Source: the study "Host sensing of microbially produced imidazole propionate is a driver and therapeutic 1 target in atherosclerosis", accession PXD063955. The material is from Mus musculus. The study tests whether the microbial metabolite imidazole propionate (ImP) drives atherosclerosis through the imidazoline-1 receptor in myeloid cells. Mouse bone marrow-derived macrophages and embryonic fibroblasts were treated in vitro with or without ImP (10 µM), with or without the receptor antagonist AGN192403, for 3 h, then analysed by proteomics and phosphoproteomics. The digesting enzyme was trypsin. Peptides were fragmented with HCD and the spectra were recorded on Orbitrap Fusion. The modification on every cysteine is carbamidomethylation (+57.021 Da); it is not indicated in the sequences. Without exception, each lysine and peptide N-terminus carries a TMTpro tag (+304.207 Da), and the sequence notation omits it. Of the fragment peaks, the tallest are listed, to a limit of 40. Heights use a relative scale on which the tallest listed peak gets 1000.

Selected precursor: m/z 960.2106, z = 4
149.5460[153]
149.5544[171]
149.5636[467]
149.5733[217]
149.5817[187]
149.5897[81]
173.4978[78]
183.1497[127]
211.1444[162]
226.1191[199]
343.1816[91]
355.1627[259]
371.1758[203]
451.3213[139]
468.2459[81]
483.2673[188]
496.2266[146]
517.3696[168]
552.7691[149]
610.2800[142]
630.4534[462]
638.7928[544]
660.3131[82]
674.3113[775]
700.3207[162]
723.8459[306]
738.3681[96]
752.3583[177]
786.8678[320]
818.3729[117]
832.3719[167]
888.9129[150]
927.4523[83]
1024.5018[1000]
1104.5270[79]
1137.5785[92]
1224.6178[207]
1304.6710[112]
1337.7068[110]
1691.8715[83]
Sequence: HQCTCIDGAVGCIPLCPQELSLPNLGCPNPR
Confidence: 99%
Modifications: only the fixed ones
Precursor error: -2.1 ppm
Explained intensity: 66%
Bond coverage: 17 of 30
Neutral mass: 3836.813 Da
Stretches of unproven order: H1-C5, P14-C16, P17-E19, N24-L25, G26-C27, P28-R31
Peak labels: 183.1497 [int IP-CO], 211.1444 [int IP], 226.1191 [int PQ], 355.1627 [int PQE], 371.1758 [int CIP], 468.2459 [int PQEL], 483.2673 [y4+], 496.2266 [b5++], 552.7691 [b6++], 610.2800 [b7++], 638.7928 [b8++], 674.3113 [b9++], 700.3207 [y6+], 723.8459 [b10++], 752.3583 [b11++], 832.3719 [b12++], 888.9129 [b13++], 927.4523 [y8+], 1024.5018 [y9+], 1104.5270 [b6+], 1137.5785 [y10+], 1224.6178 [y11+], 1337.7068 [y12+], 1691.8715 [y15+]